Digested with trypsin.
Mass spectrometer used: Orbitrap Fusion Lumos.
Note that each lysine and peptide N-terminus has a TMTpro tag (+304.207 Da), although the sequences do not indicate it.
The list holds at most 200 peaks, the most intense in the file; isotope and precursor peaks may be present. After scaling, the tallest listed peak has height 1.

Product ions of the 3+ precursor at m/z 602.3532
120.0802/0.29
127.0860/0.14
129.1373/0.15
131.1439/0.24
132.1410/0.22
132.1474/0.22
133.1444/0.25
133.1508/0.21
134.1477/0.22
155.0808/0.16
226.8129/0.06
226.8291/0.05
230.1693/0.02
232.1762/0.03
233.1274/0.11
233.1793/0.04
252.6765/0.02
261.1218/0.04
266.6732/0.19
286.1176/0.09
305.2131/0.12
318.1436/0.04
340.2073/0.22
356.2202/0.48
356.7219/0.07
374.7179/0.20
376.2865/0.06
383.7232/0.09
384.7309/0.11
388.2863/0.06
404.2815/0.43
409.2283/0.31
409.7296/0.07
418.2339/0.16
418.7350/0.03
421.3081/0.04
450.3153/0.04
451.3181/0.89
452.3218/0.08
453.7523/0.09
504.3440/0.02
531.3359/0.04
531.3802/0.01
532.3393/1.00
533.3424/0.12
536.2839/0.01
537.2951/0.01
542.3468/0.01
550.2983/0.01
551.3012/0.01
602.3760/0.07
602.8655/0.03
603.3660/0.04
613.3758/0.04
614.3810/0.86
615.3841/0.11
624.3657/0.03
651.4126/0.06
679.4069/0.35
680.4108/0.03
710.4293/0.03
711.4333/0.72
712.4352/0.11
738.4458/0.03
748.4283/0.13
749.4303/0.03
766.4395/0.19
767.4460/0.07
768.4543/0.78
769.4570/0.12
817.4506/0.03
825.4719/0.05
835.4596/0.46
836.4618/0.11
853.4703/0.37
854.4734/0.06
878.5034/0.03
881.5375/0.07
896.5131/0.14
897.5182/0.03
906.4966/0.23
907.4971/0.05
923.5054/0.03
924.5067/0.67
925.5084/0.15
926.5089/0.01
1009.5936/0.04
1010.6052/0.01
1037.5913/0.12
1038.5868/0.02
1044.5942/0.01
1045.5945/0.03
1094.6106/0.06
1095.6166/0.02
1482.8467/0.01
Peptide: VQFSSAIGPYK [99%]
Calculated mass: 1804.0380 Da; Mass error: -0.1 ppm; Share of listed intensity explained: 84%; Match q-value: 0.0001; Measured neutral mass: 1804.038 Da
Explained peaks:
imm(F): 120.0802
GP-CO internal: 127.0860
tag reporter: 129.1373
tag reporter: 131.1439
tag reporter: 132.1410
tag reporter: 132.1474
tag reporter: 133.1444
tag reporter: 133.1508
tag reporter: 134.1477
GP internal: 155.0808
PY-CO internal: 233.1274
PY internal: 261.1218
cleaved tag: 305.2131
GPY internal: 318.1436
y3++: 356.2202
y3++ isotope: 356.7219
a1+: 376.2865
y4++: 384.7309
b1+: 404.2815
y1+: 451.3181
y1+ isotope: 452.3218
a2+: 504.3440
b2+: 532.3393
b2+ isotope: 533.3424
y2+: 614.3810
y2+ isotope: 615.3841
a3+: 651.4126
b3+: 679.4069
b3+ isotope: 680.4108
y3+: 711.4333
y3+ isotope: 712.4352
a4+: 738.4458
b4-H2O+: 748.4283
b4-H2O+ isotope: 749.4303
b4+: 766.4395
b4+ isotope: 767.4460
y4+: 768.4543
y4+ isotope: 769.4570
a5+: 825.4719
b5-H2O+: 835.4596
b5-H2O+ isotope: 836.4618
b5+: 853.4703
b5+ isotope: 854.4734
y5+: 881.5375
a6+: 896.5131
a6+ isotope: 897.5182
b6-H2O+: 906.4966
b6-H2O+ isotope: 907.4971
b6+: 924.5067
b6+ isotope: 925.5084
b6+ 2nd isotope: 926.5089
a7+: 1009.5936
a7+ isotope: 1010.6052
b7+: 1037.5913
b7+ isotope: 1038.5868
b8+: 1094.6106
b8+ isotope: 1095.6166